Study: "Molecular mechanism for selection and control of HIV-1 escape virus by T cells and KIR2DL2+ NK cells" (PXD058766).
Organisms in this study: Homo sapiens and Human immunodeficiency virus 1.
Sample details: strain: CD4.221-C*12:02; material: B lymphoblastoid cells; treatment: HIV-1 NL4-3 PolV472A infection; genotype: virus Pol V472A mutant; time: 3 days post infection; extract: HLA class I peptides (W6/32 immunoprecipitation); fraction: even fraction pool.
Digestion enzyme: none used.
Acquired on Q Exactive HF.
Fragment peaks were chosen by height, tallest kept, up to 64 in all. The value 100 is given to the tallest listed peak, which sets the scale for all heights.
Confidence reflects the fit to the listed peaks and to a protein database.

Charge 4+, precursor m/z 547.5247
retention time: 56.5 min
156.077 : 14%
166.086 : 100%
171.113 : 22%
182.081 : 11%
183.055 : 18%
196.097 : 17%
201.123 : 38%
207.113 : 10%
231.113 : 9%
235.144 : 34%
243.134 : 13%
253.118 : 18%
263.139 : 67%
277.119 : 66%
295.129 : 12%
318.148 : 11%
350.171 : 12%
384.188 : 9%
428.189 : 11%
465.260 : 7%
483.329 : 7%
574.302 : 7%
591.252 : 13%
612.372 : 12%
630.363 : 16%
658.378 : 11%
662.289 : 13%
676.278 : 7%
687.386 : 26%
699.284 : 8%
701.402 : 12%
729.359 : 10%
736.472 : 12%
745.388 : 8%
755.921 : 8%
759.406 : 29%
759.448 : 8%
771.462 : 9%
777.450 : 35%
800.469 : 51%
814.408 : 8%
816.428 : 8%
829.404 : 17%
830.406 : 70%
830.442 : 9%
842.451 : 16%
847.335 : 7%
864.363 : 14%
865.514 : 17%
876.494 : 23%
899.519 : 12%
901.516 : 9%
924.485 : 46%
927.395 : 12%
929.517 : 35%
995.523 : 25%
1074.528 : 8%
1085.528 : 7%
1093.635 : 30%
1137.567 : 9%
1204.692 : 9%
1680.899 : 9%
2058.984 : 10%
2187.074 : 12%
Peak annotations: 156.077: y1, 428.189: y4, 591.252: y5, 662.289: y6, 676.278: b6, 1137.567: y10, 2058.984: y18, 2187.074: precursor
ID: KTSDDEVFKYLAKAYASNH
Certainty: high
Lower-ranked matches: none
Modified residues: none; Chemical formula: C98H147N25O32; Theoretical neutral mass: 2186.0644 Da; Precursor mass error: +2.4 ppm; Share of listed intensity explained: 7%; Bond coverage: 7 of 18; Taxon: Homo sapiens; Neutral mass: 2186.070 Da; Residues the ladder does not order: T2-E6, V7-K9, Y10-K13, A16-N18
Likely co-fragmented peptide: VAM(ox)GKALLEF/2 at m/z 547.80, with 166.086: y1, 171.113: b2, 295.129: y2, 318.148: b3, 574.302: b6, 687.386: b7, 777.450: y7, 800.469: b8, 924.485: y8, 929.517: b9, 995.523: y9